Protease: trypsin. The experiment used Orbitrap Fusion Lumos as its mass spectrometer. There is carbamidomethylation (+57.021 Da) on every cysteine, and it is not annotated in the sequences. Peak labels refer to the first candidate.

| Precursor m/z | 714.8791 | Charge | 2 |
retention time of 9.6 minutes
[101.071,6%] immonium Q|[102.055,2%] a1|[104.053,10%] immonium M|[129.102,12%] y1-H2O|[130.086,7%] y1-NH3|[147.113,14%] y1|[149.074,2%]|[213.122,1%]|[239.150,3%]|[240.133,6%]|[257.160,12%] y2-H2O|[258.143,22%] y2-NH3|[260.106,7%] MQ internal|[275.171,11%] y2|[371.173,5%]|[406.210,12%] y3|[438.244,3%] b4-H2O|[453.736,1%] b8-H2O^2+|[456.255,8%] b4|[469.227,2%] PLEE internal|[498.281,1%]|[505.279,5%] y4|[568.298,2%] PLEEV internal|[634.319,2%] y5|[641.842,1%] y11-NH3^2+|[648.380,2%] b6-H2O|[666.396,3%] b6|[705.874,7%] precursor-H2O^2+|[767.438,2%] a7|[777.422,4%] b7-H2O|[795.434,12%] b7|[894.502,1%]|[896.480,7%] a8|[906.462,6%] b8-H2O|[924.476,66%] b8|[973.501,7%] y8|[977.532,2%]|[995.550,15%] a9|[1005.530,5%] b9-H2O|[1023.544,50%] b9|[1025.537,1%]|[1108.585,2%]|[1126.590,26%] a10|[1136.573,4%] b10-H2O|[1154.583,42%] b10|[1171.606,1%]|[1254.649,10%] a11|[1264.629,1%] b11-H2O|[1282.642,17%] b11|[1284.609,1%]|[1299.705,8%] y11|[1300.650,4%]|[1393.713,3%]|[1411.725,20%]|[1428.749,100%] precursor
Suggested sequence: EGLRPLEEVMQK - 99%
Calculated monoisotopic mass: 1427.7442 Da | Bonds covered: 8 of 11 | Residues the ladder does not order: G2-R4, P5-L6